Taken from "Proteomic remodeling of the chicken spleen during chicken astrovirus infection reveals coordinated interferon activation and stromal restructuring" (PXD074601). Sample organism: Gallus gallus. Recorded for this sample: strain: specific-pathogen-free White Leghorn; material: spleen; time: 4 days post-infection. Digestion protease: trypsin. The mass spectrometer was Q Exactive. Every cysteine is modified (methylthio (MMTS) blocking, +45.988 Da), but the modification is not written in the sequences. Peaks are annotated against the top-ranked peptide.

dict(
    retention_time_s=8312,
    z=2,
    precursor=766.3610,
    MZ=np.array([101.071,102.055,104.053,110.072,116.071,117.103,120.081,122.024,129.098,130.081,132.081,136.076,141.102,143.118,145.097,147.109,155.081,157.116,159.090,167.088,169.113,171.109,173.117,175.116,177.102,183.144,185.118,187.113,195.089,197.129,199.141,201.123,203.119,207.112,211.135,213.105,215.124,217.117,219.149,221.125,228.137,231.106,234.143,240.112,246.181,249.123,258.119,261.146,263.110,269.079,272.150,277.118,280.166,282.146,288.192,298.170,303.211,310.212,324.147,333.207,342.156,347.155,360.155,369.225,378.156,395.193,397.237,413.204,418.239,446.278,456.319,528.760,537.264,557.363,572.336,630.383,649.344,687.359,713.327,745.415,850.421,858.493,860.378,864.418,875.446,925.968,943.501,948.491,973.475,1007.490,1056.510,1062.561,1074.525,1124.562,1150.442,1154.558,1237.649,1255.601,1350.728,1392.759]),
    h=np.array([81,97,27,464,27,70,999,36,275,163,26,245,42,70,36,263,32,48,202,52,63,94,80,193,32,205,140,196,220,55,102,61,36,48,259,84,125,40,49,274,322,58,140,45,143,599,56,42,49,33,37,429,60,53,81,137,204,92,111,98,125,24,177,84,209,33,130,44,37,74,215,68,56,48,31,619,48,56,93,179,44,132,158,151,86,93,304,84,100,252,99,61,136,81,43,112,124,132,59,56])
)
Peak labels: 102.055 = Imm-E, 120.081 = Imm-F, 217.117 = y2-NH3, 234.143 = y2, 249.123 = a2, 277.118 = b2, 360.155 = b3-H2O, 413.204 = LDPS internal, 630.383 = y6, 745.415 = y7, 858.493 = y8, 1007.490 = y9, 1154.558 = y10, 1255.601 = y11
Ranked matches:
* FETFCLDPSLVSK - confident
PTMs: only the fixed ones
Calculated mass: 1530.7098 Da
Mass error: -1.6 ppm
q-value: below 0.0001
Source protein: Signal recognition particle subunit SRP68 (SRP68, Q5ZJ33)
Residues: 533-545
Protein's organism: Gallus gallus
Order not shown by the fragments: F1-E2, P8-V11, S12-K13